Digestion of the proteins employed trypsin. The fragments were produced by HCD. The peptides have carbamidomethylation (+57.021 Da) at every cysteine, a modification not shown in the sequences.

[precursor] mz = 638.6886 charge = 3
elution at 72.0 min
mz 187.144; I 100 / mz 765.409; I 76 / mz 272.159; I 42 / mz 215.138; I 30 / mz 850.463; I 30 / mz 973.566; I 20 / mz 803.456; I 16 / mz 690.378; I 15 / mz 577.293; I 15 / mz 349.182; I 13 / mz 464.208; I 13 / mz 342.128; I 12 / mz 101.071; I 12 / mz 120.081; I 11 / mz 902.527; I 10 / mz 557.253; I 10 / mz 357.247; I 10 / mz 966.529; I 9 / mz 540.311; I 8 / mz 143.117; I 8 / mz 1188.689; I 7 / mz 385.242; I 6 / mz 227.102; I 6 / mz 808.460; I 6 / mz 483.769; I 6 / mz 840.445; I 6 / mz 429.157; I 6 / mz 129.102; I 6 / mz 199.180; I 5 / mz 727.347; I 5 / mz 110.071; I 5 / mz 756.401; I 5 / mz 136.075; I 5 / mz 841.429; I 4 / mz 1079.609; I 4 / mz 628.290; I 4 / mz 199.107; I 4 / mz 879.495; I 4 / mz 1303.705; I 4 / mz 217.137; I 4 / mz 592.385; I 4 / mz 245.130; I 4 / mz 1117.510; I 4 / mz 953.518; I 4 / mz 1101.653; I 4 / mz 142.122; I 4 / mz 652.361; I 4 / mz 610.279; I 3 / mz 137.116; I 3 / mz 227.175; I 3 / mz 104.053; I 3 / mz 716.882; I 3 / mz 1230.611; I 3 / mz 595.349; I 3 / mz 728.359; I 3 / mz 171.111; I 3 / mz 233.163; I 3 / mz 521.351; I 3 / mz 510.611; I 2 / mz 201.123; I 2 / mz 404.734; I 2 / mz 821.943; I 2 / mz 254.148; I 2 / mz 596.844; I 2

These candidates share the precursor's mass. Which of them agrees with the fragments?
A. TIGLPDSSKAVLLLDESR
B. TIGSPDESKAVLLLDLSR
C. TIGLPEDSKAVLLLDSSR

C
A count of matched b and y ions gives 7 for A, 4 for B and 18 for C.

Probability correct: 99%
Interpreted peaks:
y3 349.182
y4 464.208
y5 577.293
y6 690.378
y7 803.456
y8 902.527
y9 973.566
y10 1101.653
y11 1188.689
y12 1303.705
y12^2 652.361
y13^2 716.882
y14^2 765.409
y15^2 821.943
y16^2 850.463
b2 215.138
b3 272.159
b4 385.242
y14-H2O^2 756.401
b3-H2O 254.148
a2 187.144
a4 357.247
int IG-CO 143.117
int IG 171.111
int PE-CO 199.107
int LL-CO 199.180
int PE 227.102
int LL 227.175
int PED 342.128
int PEDS 429.157
int PEDSK 557.253
int PEDSKA 628.290